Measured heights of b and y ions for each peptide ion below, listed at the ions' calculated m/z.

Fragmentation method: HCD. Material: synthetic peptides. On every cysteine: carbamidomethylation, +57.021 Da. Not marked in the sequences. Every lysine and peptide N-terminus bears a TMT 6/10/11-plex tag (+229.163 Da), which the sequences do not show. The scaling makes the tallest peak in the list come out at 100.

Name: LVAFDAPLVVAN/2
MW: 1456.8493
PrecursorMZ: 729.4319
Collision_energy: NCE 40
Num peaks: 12
133.061 15 y1
204.098 9 y2
303.166 1 y3
343.254 11 b1
442.323 16 b2
513.360 23 b3
660.428 9 b4
775.455 69 b5
846.492 100 b6
943.545 6 b7
1056.629 15 b8
1155.698 1 b9

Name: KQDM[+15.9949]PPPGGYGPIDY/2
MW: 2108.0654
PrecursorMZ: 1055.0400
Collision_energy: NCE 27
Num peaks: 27
297.108 3 y2
507.245 24 y4
564.266 22 y5
587.428 11 b1
634.857 2 b7++
663.368 9 b8++
691.879 16 b9++
715.487 7 b2
727.330 5 y6
773.410 46 b10++
784.351 5 y7
801.921 48 b11++
830.514 91 b3
850.448 9 b12++
906.990 53 b13++
938.425 15 y9
964.503 100 b14++
977.549 66 b4
1035.478 31 y10
1074.602 11 b5
1132.531 56 y11
1171.655 4 b6
1279.566 13 y12
1325.729 5 b8
1382.750 8 b9
1545.814 9 b10
1602.835 6 b11

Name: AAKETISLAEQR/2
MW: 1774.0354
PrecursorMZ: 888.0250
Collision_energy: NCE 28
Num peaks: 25
175.119 26 y1
301.207 18 b1
303.178 100 y2
372.244 7 b2
503.257 5 y4
536.842 4 b6++
580.358 5 b7++
636.900 11 b8++
672.419 15 b9++
702.406 7 y10++
703.373 11 y6
729.502 16 b3
736.940 15 b10++
737.925 24 y11++
800.969 18 b11++
816.457 6 y7
858.545 36 b4
917.505 25 y8
959.593 9 b5
1072.677 11 b6
1159.709 9 b7
1272.793 6 b8
1472.872 31 b10
1474.843 8 y11
1600.931 7 b11

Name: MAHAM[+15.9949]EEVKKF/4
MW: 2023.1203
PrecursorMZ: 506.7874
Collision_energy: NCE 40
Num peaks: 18
166.086 1 y1
285.157 91 b3++
320.676 23 b4++
361.211 24 b1
394.193 6 b5++
432.248 100 b2
440.805 14 y3++
458.715 3 b6++
490.339 18 y4++
523.236 4 b7++
523.344 14 y2
554.860 26 y5++
569.307 29 b3
619.381 40 y6++
640.344 6 b4
692.899 3 y7++
728.418 2 y8++
880.602 2 y3

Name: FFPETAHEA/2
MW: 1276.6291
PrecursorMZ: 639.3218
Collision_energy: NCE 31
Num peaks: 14
219.098 2 y2
356.156 28 y3
377.239 7 b1
427.194 4 y4
524.307 21 b2
528.241 4 y5
530.277 54 b7++
594.798 59 b8++
750.402 16 b4
754.337 4 y7
851.450 27 b5
901.405 2 y8
922.487 100 b6
1059.546 2 b7

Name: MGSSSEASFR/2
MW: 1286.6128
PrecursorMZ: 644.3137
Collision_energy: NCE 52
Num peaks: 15
175.119 100 y1
322.187 16 y2
361.211 30 b1
409.219 7 y3
418.232 23 b2
480.257 20 y4
505.264 30 b3
592.296 24 b4
609.299 1 y5
679.328 22 b5
696.331 3 y6
783.363 1 y7
808.371 18 b6
879.408 3 b7
927.417 2 y9

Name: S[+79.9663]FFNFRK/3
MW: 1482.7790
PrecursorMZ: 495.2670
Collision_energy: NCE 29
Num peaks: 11
266.692 10 y2++
340.226 89 y3++
376.276 72 y1
397.169 40 b1
397.248 62 y4++
470.782 37 y5++
544.237 13 b2
544.316 100 y6++
554.763 10 b6++
691.305 22 b3
805.348 20 b4

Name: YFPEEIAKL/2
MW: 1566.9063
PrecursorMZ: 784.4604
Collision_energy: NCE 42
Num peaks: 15
393.234 100 b1
489.360 21 y2
540.302 39 b2
560.397 28 y3
637.355 1 b3
673.481 11 y4
718.913 1 b8++
766.397 8 b4
802.524 7 y5
895.440 16 b5
931.566 3 y6
1008.524 5 b6
1028.619 18 y7
1079.561 3 b7
1175.687 5 y8

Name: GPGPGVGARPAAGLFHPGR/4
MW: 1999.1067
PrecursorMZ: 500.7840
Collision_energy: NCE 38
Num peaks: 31
165.100 2 y3++
175.119 20 y1
232.140 5 y2
233.630 12 y4++
287.192 9 b1
307.164 3 y5++
329.193 100 y3
441.266 22 b3
466.252 22 y4
489.788 7 b9++
511.780 2 y10++
520.623 1 y16+++
538.319 1 b4
571.981 1 y18+++
573.833 2 b11++
595.340 17 b5
609.351 4 b12++
613.320 12 y5
637.862 62 b13++
653.860 12 y13++
694.409 56 b6
703.394 4 y14++
731.905 9 y15++
767.938 32 b15++
780.431 3 y16++
783.426 2 y7
808.942 3 y17++
822.467 2 b8
854.463 2 y8
1022.553 3 y10
1387.801 2 b14

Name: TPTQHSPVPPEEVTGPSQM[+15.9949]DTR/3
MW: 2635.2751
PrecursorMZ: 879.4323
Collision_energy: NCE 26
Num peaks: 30
276.167 7 y2
331.218 2 b1
397.722 4 b5++
441.238 23 b6++
489.764 4 b7++
504.724 1 y9++
539.298 51 b8++
587.825 4 b9++
657.377 4 b4
700.872 3 b11++
765.393 5 b12++
780.354 100 y14++
794.436 5 b5
814.928 7 b13++
850.372 3 y7
865.452 6 b14++
878.415 6 y16++
881.468 13 b6
893.962 3 b15++
907.394 6 y8
921.931 4 y17++
1008.441 5 y9
1077.589 30 b8
1107.510 1 y10
1153.540 1 y21++
1181.065 2 b20++
1236.552 1 y11
1462.648 3 y13
1559.701 7 y14
1755.822 1 y16

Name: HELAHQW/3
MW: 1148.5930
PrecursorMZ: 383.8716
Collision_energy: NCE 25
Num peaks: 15
184.118 63 b1++
205.097 44 y1
248.639 38 b2++
305.182 21 b3++
333.156 14 y2
340.700 10 b4++
367.229 100 b1
409.230 51 b5++
473.259 30 b6++
496.272 70 b2
541.252 17 y4
609.356 23 b3
654.336 8 y5
680.393 97 b4
817.452 9 b5

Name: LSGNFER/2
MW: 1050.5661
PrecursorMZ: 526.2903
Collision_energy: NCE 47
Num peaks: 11
175.119 100 y1
304.162 6 y2
343.254 25 b1
430.286 18 b2
451.230 5 y3
487.308 26 b3
565.273 2 y4
601.351 63 b4
622.294 5 y5
709.326 12 y6
748.419 6 b5

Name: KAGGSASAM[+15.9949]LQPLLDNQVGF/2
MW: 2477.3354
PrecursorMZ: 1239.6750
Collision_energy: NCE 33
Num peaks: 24
223.108 3 y2
322.176 4 y3
587.428 17 b1
658.465 8 b2
674.887 26 b10++
715.487 4 b3
738.916 100 b11++
772.508 4 b4
787.442 4 b12++
792.389 6 y7
843.984 24 b13++
859.540 6 b5
900.526 10 b14++
930.577 9 b6
958.040 8 b15++
1002.525 16 y9
1015.061 9 b16++
1017.609 11 b7
1079.091 10 b17++
1088.646 18 b8
1128.625 6 b18++
1235.682 11 b9
1348.766 14 b10
1476.824 34 b11

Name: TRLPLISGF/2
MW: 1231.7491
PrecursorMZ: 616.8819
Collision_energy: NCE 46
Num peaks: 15
166.086 100 y1
223.108 51 y2
310.140 9 y3
331.218 11 b1
349.232 51 b4++
405.774 43 b5++
462.316 9 b6++
487.319 40 b2
505.832 6 b7++
534.342 3 b8++
600.403 11 b3
633.361 9 y6
697.456 17 b4
810.540 49 b5
902.546 3 y8